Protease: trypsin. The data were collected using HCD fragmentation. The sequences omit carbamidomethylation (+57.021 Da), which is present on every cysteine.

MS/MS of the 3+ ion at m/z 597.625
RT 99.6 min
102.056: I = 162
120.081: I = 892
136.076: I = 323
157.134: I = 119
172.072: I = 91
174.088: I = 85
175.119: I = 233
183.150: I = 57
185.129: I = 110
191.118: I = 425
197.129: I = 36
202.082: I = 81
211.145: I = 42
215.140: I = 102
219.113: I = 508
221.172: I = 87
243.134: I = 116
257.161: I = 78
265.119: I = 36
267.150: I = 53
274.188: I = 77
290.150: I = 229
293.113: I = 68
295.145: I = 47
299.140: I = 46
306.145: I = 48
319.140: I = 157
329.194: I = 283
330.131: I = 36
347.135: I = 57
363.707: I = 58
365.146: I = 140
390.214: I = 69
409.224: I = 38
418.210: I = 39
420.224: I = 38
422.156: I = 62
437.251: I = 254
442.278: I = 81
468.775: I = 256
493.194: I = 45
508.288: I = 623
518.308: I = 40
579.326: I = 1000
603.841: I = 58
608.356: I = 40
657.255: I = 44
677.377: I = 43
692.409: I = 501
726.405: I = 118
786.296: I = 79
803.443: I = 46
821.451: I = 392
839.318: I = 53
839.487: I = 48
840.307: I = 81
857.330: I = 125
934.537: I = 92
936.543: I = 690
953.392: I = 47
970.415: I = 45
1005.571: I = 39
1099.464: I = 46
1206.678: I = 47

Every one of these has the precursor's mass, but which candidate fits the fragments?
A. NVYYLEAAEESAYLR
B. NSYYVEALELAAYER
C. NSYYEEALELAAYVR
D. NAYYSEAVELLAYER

C
A count of matched b and y ions gives 1 for A, 3 for B, 16 for C and 1 for D.

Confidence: 99%
Assigned peaks: y1+ at 175.119, y2+ at 274.188, y3+ at 437.251, y4+ at 508.288, y5+ at 579.326, y6+ at 692.409, y7+ at 821.451, y8+ at 934.537, y9+ at 1005.571, b2+ at 202.082, b3+ at 365.146, b5+ at 657.255, b6+ at 786.296, b7+ at 857.330, b8+ at 970.415, b9+ at 1099.464, y2-NH3+ at 257.161, y3-NH3+ at 420.224, y7-H2O+ at 803.443, b3-H2O+ at 347.135, b7-H2O+ at 839.318, b7-NH3+ at 840.307, b8-NH3+ at 953.392, a2+ at 174.088, int. AL-CO at 157.134, int. AL at 185.129, int. LE-CO at 215.140, int. LE at 243.134, int. YE-CO at 265.119, int. YE at 293.113, int. AAY at 306.145, int. EEA at 330.131, int. YEE at 422.156, int. YEEA at 493.194, E immonium at 102.056, Y immonium at 136.076
Another precursor seems to contribute: FAAFFGNVPIFHIPGR (3+, m/z 597.32): b2+ at 219.113, b3+ at 290.150, y3+ at 329.194, y4+ at 442.278, y6+ at 726.405, y7+ at 839.487, y8+ at 936.543, y11+ at 1206.678